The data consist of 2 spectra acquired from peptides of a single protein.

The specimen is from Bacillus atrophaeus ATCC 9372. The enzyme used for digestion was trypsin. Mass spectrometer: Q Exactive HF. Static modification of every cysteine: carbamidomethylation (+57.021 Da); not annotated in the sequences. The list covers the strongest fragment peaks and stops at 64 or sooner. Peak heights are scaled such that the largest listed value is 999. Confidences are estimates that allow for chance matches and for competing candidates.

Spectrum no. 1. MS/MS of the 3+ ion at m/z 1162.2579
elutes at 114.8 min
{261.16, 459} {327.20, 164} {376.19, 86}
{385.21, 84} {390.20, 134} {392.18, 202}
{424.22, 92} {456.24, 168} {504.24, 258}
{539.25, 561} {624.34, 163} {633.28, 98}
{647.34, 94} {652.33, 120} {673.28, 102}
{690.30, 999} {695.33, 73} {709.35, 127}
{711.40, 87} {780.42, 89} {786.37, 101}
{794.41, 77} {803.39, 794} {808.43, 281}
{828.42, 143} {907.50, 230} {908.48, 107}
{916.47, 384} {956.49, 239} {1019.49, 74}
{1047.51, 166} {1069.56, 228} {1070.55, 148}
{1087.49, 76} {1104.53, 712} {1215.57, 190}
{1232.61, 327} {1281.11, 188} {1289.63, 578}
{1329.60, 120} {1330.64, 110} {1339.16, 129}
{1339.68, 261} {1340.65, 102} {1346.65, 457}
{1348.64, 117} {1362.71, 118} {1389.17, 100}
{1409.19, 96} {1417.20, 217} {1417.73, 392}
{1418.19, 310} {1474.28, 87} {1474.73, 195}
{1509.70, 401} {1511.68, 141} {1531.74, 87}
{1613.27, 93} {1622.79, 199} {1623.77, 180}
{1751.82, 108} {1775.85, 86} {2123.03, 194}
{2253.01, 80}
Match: FLYDIGVVPTKEPFQQLYNQGMILGENNEK (0.99)
Fragment ions: [(690.30, "y6"), (803.39, "y7"), (1104.53, "y10"), (1289.63, "y22²⁺"), (539.25, "b4"), (261.16, "b2"), (1346.65, "y12"), (1509.70, "y13"), (1417.73, "b25-H2O²⁺"), (916.47, "y8"), (1232.61, "y11"), (808.43, "b7"), (504.24, "y4"), (907.50, "b8"), (1417.20, "y25²⁺"), (392.18, "int(LYD)"), (1622.79, "y14"), (2123.03, "y18"), (1215.57, "y11-NH3"), (1281.11, "y22-NH3²⁺"), (456.24, "int(PTKE)"), (1047.51, "y9"), (327.20, "int(PTK)"), (624.34, "a5"), (390.20, "y3"), (1339.16, "y23²⁺"), (709.35, "b6"), (1329.60, "y12-NH3"), (652.33, "b5"), (1362.71, "b12"), (1330.64, "y23-NH3²⁺"), (673.28, "y6-NH3"), (786.37, "y7-NH3"), (633.28, "y5"), (424.22, "b3"), (385.21, "int(DIGV)"), (1087.49, "y10-NH3")]

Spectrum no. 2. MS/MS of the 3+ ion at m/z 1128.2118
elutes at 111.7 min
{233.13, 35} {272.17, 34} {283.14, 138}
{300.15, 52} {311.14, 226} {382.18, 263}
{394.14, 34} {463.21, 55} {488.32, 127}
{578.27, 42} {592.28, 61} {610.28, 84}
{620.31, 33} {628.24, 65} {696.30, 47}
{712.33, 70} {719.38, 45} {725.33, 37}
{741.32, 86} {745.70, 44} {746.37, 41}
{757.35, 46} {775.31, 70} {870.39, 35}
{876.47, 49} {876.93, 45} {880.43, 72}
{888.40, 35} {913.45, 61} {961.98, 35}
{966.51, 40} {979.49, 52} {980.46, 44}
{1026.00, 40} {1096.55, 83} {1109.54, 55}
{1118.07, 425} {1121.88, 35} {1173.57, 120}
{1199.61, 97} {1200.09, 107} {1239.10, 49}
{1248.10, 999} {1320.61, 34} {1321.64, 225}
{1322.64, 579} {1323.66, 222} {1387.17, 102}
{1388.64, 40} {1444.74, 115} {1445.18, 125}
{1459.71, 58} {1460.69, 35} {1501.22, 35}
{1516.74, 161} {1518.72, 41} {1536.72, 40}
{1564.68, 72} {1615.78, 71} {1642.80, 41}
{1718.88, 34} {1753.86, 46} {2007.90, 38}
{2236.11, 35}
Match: FYALDMFPYPSGAGLHVGHPEGYTATDILSR (0.99)
Fragment ions: [(1248.10, "y24²⁺"), (1322.64, "y12"), (1118.07, "y22²⁺"), (382.18, "b3"), (311.14, "b2"), (1321.64, "y25²⁺"), (1516.74, "y14"), (283.14, "a2"), (488.32, "y4"), (1387.17, "y26²⁺"), (1199.61, "y23²⁺"), (741.32, "b6"), (610.28, "b5"), (1096.55, "y10"), (1615.78, "y15"), (592.28, "b5-H2O"), (1459.71, "y13"), (463.21, "int(YALD)"), (1109.54, "y22-NH3²⁺"), (300.15, "int(ALD)"), (1239.10, "y24-H2O²⁺"), (876.47, "y8"), (876.93, "y16²⁺"), (1536.72, "y29²⁺"), (1026.00, "y20²⁺"), (961.98, "y18²⁺"), (888.40, "b7"), (870.39, "b7-H2O"), (1501.22, "y28²⁺"), (394.14, "int(DMF)")]

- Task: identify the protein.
  Leucine--tRNA ligase (leuS, A0ABM5M0D6).

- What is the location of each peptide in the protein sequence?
  FYALDMFPYPSGAGLHVGHPEGYTATDILSR (33-63), FLYDIGVVPTKEPFQQLYNQGMILGENNEK (547-576).

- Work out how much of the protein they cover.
  The sequence coverage is 61 of 804 residues, equal to 8%.